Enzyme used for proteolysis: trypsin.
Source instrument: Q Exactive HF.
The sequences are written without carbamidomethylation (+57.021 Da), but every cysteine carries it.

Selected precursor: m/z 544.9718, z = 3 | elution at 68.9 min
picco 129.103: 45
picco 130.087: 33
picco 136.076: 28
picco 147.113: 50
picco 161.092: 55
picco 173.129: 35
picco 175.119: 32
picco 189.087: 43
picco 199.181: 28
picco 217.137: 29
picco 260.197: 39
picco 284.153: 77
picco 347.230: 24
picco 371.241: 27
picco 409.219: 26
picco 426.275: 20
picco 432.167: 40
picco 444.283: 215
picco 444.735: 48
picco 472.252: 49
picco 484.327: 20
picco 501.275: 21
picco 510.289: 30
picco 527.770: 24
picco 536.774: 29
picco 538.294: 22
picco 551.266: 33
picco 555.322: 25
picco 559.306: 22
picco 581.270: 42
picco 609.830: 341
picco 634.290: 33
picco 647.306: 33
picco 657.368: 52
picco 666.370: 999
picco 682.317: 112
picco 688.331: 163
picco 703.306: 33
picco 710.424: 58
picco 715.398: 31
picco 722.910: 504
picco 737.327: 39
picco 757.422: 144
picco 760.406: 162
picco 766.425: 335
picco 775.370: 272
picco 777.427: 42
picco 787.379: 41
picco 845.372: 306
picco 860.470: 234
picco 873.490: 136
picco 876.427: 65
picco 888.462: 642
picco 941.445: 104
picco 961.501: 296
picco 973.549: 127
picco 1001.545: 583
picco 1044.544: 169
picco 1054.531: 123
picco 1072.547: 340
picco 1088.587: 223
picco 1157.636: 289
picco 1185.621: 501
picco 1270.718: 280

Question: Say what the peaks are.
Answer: 129.10 y1-H2O, 130.09 y1-NH3, 136.08 immonium Y, 147.11 y1, 161.09 a2, 189.09 b2, 260.20 y2, 347.23 y3, 371.24 LTR internal, 426.28 y4-H2O, 444.28 y4, 472.25 y8-H2O²⁺, 484.33 ILTR internal, 559.31 y9²⁺, 609.83 y10²⁺, 657.37 y11-H2O²⁺, 666.37 y11²⁺, 722.91 y12²⁺, 757.42 y13-H2O²⁺, 766.43 y13²⁺, 961.50 y8, 1044.54 b9-NH3

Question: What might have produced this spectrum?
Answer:
1) TSILTRPEYQPSIK - 99%